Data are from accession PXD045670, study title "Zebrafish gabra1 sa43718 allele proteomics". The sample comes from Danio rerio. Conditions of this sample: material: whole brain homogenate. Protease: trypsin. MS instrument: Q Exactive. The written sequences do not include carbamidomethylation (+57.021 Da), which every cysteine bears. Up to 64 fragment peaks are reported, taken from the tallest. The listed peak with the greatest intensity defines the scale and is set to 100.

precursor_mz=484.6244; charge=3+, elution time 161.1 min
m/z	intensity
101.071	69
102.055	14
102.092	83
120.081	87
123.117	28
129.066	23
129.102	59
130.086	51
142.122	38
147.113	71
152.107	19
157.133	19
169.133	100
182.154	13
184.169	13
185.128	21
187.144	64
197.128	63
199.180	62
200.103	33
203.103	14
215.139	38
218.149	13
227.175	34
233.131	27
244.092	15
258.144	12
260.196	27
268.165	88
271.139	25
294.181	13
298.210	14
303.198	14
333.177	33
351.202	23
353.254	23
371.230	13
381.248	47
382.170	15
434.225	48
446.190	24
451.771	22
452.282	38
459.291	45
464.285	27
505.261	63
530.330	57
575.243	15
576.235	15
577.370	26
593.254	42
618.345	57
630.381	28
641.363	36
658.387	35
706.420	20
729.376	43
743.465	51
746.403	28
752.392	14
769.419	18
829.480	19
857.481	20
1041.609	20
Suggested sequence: LTPVALAQQAAQLK [0.99]
PTMs: none; Molecular formula: C65H114N18O19; Monoisotopic mass: 1450.8508 Da; Precursor error: +0.4 ppm; Share of listed intensity explained: 41%; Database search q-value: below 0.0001; Precursor neutral mass: 1450.851 Da
Ion assignments: internal PVA (268.165) | y(1) (147.113) | immonium Q (101.071) | a(2) (187.144) | b(2)-H2O (197.128) | y(1)-H2O (129.102) | y(5) (530.330) | y(1)-NH3 (130.086) | internal PVAL (381.248) | y(4) (459.291) | b(2) (215.139) | y(6)-NH3 (641.363) | y(6) (658.387) | y(2) (260.196) | b(5)-H2O (464.285) | b(6)-H2O (577.370) | internal QAA (271.139) | y(8) (857.481) | y(10) (1041.609) | y(7)-NH3 (769.419) | b(3)-H2O (294.181) | y(3)-NH3 (371.230)
Probably mixed in: TTENFLQLATGEK (3+), giving b(2) (203.103) | y(3) (333.177) | y(4) (434.225) | b(4) (446.190) | y(5) (505.261) | b(5) (593.254) | y(6) (618.345) | y(7) (746.403)